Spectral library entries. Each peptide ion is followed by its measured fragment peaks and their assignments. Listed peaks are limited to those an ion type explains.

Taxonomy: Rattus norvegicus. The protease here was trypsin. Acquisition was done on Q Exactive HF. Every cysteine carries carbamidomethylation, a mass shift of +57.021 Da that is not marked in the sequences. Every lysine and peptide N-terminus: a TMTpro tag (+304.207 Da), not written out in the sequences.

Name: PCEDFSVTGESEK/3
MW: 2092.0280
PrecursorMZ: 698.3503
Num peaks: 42
120.081 43 immonium F
159.076 11 int. TG
187.071 6 int. GE
189.087 3 int. ES-CO
199.071 4 int. ES-H2O
201.123 4 int. VT
217.082 5 int. ES
217.097 6 int. FS-H2O
227.066 3 int. ED-H2O
235.108 4 int. FS
245.077 5 int. ED
270.145 4 int. SVT-H2O
288.119 7 int. TGE
288.155 3 int. SVT
305.214 11 cleaved tag
451.320 49 y1+
534.303 4 a2+
562.298 28 b2+
562.352 7 y2-H2O+
580.362 27 y2+
649.384 3 y3-H2O+
667.395 54 y3+
691.340 28 b3+
778.426 4 y4-H2O+
788.357 6 b4-H2O+
796.436 12 y4+
806.367 100 b4+
835.448 6 y5-H2O+
853.458 35 y5+
925.439 8 a5+
936.496 6 y6-H2O+
953.435 32 b5+
954.506 25 y6+
1012.472 8 a6+
1022.457 74 b6-H2O+
1040.468 61 b6+
1053.574 3 y7+
1111.542 4 a7+
1121.525 10 b7-H2O+
1139.533 10 b7+
1222.573 4 b8-H2O+
1240.583 8 b8+
Assignment confidence: 99%